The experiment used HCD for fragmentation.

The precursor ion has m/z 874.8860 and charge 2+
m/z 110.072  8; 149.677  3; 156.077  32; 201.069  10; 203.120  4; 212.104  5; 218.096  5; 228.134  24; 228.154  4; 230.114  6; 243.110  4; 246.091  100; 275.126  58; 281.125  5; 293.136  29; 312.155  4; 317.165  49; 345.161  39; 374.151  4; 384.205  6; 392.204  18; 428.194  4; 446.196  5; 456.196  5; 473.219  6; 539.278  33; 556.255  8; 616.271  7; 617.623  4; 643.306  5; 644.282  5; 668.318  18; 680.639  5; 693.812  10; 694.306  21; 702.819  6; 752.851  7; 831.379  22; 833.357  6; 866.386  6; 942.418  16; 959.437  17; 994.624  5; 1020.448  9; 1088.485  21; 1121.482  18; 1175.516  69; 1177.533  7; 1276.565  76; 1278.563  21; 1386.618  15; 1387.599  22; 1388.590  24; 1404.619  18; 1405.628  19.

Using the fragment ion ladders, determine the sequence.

The precursor ion (m/z 874.8860, charge 2+) has a neutral mass of 1747.757 Da.

From the C-terminus, the y series, with water plus one proton (19.018) as its origin:
y1 156.077: +137.059 = H
y2 293.136: +137.059 = H
y3 392.204: +99.068 = V
y4 539.278: +147.074 = F
y5 668.318: +129.040 = E
y6 831.379: +163.061 = Y
y7 959.437: +128.058 = Q
y8 1088.485: +129.048 = E
y9 1175.516: +87.031 = S
y10 1276.565: +101.049 = T
y11 1404.619: +128.054 = Q
Subtracting the last y ion from MH+: 344.15 = residues not identified by this step

b-ion series, N-terminus onward, starting at 1.007 (a proton):
b? 246.091: +245.084 = possibly M + N
b? 345.161: +99.070 = V
b? 473.219: +128.058 = Q

So far the sequence reads {245.084}VQTSEQYEFVHH, with masses in place of the unread parts.

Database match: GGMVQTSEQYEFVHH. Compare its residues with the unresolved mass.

245.084 = GGM (calculated 245.083)
Its calculated mass is 1747.762 Da, and the precursor gives 1747.757.

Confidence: 99%
Fragment matches: immonium H (110.072) | y1 (156.077) | int(QT-H2O) (212.104) | a3 (218.096) | int(VQ) (228.134) | int(QT) (230.114) | b3 (246.091) | y2-H2O (275.126) | y2 (293.136) | a4 (317.165) | b4 (345.161) | int(FVH) (384.205) | y3 (392.204) | b5-NH3 (456.196) | b5 (473.219) | y4 (539.278) | b6-H2O (556.255) | y5 (668.318) | y11-H2O++ (693.812) | y11-NH3++ (694.306) | y11++ (702.819) | y6 (831.379) | p-NH3++ (866.386) | y7-NH3 (942.418) | y7 (959.437) | y8 (1088.485) | y9 (1175.516) | y10 (1276.565) | y11-H2O (1386.618) | y11-NH3 (1387.599) | y11-NH3 13C (1388.590) | y11 (1404.619) | y11 13C (1405.628)